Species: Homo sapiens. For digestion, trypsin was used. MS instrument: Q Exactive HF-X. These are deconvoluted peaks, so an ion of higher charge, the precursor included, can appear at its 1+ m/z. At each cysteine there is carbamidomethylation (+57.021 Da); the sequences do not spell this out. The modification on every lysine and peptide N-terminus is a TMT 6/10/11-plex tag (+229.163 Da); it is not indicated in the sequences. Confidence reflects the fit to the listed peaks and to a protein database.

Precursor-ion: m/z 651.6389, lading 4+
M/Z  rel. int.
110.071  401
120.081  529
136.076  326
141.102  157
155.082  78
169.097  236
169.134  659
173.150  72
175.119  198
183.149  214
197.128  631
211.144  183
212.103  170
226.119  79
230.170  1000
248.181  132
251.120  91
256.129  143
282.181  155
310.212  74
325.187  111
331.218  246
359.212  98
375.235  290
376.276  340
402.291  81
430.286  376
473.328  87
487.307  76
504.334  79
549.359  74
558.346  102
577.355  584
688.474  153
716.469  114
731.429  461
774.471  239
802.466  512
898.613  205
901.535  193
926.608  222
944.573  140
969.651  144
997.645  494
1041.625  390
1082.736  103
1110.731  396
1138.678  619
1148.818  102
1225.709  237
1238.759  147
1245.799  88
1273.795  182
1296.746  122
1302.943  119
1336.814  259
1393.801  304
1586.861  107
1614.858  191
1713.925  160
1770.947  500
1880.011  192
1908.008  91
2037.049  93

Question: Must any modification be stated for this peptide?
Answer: No.

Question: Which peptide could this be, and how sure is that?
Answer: TVFPGAVPVLPASPPPKDSLR
Probability: 99%

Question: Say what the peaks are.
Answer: 120.081 = imm. F | 175.119 = y1 | 226.119 = internal PGA | 230.170 = tag ion | 256.129 = internal PAS | 282.181 = internal LPA | 310.212 = internal PVL | 325.187 = internal PGAV | 331.218 = b1 | 375.235 = y3 | 402.291 = a2 | 430.286 = b2 | 549.359 = a3 | 577.355 = b3 | 731.429 = b5 | 774.471 = a6 | 802.466 = b6 | 901.535 = b7 | 944.573 = y6 | 1041.625 = y7 | 1138.678 = y8 | 1225.709 = y9 | 1296.746 = y10 | 1393.801 = y11